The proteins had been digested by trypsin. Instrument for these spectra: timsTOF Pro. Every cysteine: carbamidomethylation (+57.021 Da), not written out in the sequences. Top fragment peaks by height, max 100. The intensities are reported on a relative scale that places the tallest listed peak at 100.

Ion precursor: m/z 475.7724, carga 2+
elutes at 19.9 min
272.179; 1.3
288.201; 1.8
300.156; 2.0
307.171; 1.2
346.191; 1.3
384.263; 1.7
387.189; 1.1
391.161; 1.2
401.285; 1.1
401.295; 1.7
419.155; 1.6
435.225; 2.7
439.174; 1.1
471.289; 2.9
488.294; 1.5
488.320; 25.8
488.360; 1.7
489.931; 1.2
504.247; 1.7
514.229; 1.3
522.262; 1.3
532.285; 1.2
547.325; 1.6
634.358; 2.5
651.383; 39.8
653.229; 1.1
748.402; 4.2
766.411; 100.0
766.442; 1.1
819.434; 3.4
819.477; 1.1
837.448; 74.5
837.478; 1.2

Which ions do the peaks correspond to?
y2 (288.201), y3 (401.285), y4 (488.320), y5 (651.383), y6 (766.411), y7 (837.448), b3 (300.156), y3-NH3 (384.263), y4-NH3 (471.289), y5-NH3 (634.358), y6-H2O (748.402), y7-H2O (819.434)

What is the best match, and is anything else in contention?
LADYSLIR (very strong, 99%)

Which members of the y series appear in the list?
y2, y3, y4, y5, y6 and y7.